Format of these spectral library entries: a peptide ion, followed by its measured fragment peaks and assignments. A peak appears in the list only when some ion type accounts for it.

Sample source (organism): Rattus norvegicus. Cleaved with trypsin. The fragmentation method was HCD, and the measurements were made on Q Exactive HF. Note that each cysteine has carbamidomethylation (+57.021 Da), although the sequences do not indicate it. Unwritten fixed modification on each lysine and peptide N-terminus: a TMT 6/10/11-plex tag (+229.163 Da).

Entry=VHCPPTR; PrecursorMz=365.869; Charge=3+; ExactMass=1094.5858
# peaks
630.308;109 "y5"
626.328;57 "b3"
470.273;757 "y4"
466.299;588 "b2"
453.251;74 "y4-17"
438.308;136 "a2"
373.220;454 "y3"
356.198;66 "y3-17"
329.241;432 "b1"
301.245;166 "a1"
235.639;146 "y4^2"
233.652;151 "b2^2"
230.171;569 "whole tag"
175.119;695 "y1"
158.093;118 "y1-17"
133.043;643 "Imm-C(cam)"
112.088;114 "Imm-R-17"
110.072;999 "Imm-H"
Assignment confidence: confident

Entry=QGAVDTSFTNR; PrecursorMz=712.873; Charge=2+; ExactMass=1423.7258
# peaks
1250.607;154 "b10"
1136.568;87 "b9"
1067.514;457 "y10"
1035.525;103 "b8"
1010.478;88 "y9"
939.457;163 "y8"
888.464;200 "b7"
870.441;92 "b7-18"
840.379;118 "y7"
801.431;106 "b6"
725.359;999 "y6"
707.357;62 "y6-18"
704.364;442 "precursor-17^2"
703.867;363 "precursor-18^2"
700.384;868 "b5"
683.349;102 "b5-17"
585.358;195 "b4"
486.288;274 "b3"
458.291;70 "a3"
415.249;127 "b2"
390.208;61 "y3"
373.181;98 "y3-17"
358.229;499 "b1"
330.235;223 "a1"
289.163;67 "y2"
272.135;189 "y2-17"
230.171;882 "whole tag"
175.119;593 "y1"
158.092;106 "y1-17"
120.081;223 "Imm-F"
112.087;70 "Imm-R-17"
Assignment confidence: confident